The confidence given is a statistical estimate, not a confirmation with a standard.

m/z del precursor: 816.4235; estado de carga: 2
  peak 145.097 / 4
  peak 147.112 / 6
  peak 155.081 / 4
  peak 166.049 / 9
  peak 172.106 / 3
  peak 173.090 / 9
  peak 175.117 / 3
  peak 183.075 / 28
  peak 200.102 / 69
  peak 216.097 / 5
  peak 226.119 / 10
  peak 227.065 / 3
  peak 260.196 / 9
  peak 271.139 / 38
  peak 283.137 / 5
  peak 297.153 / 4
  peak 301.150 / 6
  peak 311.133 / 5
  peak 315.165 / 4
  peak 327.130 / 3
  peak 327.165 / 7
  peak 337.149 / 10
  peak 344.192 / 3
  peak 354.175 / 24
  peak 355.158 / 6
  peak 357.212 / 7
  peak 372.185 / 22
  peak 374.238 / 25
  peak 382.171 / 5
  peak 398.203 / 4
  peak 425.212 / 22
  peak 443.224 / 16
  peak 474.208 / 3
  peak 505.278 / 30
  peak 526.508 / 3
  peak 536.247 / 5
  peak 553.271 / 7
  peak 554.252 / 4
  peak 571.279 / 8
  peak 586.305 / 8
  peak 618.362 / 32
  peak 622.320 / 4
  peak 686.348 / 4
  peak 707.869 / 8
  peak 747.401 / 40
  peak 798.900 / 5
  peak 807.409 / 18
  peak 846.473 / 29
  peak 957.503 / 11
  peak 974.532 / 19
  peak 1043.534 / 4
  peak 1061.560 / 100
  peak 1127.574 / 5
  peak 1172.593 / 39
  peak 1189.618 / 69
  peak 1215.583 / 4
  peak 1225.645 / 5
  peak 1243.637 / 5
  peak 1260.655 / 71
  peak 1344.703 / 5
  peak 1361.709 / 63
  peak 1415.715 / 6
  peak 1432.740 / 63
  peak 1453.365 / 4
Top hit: AQATAQSQVELMNLK
Confidence: 0.99
Modifications: none | Formula: C68H118N20O24S | Theoretical neutral mass: 1630.8349 Da | Precursor mass error: -1.5 ppm | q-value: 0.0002
Fragment matches:
  peak 145.097 / 4 [internal-AT-CO]
  peak 147.112 / 6 [y1]
  peak 155.081 / 4 [internal-AT-H2O]
  peak 166.049 / 9 [n/a]
  peak 172.106 / 3 [a2]
  peak 173.090 / 9 [internal-AT]
  peak 175.117 / 3 [n/a]
  peak 183.075 / 28 [b2-NH3]
  peak 200.102 / 69 [b2]
  peak 216.097 / 5 [internal-QS]
  peak 226.119 / 10 [n/a]
  peak 227.065 / 3 [n/a]
  peak 260.196 / 9 [y2]
  peak 271.139 / 38 [b3]
  peak 283.137 / 5 [internal-QAT-H2O]
  peak 297.153 / 4 [internal-SQV-H2O]
  peak 301.150 / 6 [internal-QAT]
  peak 311.133 / 5 [n/a]
  peak 315.165 / 4 [internal-SQV]
  peak 327.130 / 3 [n/a]
  peak 327.165 / 7 [n/a]
  peak 337.149 / 10 [n/a]
  peak 344.192 / 3 [a4]
  peak 354.175 / 24 [b4-H2O]
  peak 355.158 / 6 [b4-NH3]
  peak 357.212 / 7 [y3-NH3]
  peak 372.185 / 22 [b4]
  peak 374.238 / 25 [y3]
  peak 382.171 / 5 [n/a]
  peak 398.203 / 4 [n/a]
  peak 425.212 / 22 [b5-H2O]
  peak 443.224 / 16 [b5]
  peak 474.208 / 3 [n/a]
  peak 505.278 / 30 [y4]
  peak 526.508 / 3 [n/a]
  peak 536.247 / 5 [n/a]
  peak 553.271 / 7 [b6-H2O]
  peak 554.252 / 4 [b6-NH3]
  peak 571.279 / 8 [b6]
  peak 586.305 / 8 [y10-H2O(2+)]
  peak 618.362 / 32 [y5]
  peak 622.320 / 4 [y11-NH3(2+)]
  peak 686.348 / 4 [n/a]
  peak 707.869 / 8 [y13-H2O(2+)]
  peak 747.401 / 40 [y6]
  peak 798.900 / 5 [n/a]
  peak 807.409 / 18 [precursor-H2O(2+)]
  peak 846.473 / 29 [y7]
  peak 957.503 / 11 [y8-NH3]
  peak 974.532 / 19 [y8]
  peak 1043.534 / 4 [n/a]
  peak 1061.560 / 100 [y9]
  peak 1127.574 / 5 [b11]
  peak 1172.593 / 39 [y10-NH3]
  peak 1189.618 / 69 [y10]
  peak 1215.583 / 4 [n/a]
  peak 1225.645 / 5 [n/a]
  peak 1243.637 / 5 [y11-NH3]
  peak 1260.655 / 71 [y11]
  peak 1344.703 / 5 [n/a]
  peak 1361.709 / 63 [y12]
  peak 1415.715 / 6 [y13-NH3]
  peak 1432.740 / 63 [y13]
  peak 1453.365 / 4 [n/a]

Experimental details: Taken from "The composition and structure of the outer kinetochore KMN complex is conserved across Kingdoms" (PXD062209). Species of origin: Arabidopsis thaliana. The sample: material: cell suspension culture; extract: GSrhino affinity purification, on-bead digest. Proteins were subjected to digestion with trypsin. Instrument: Q Exactive.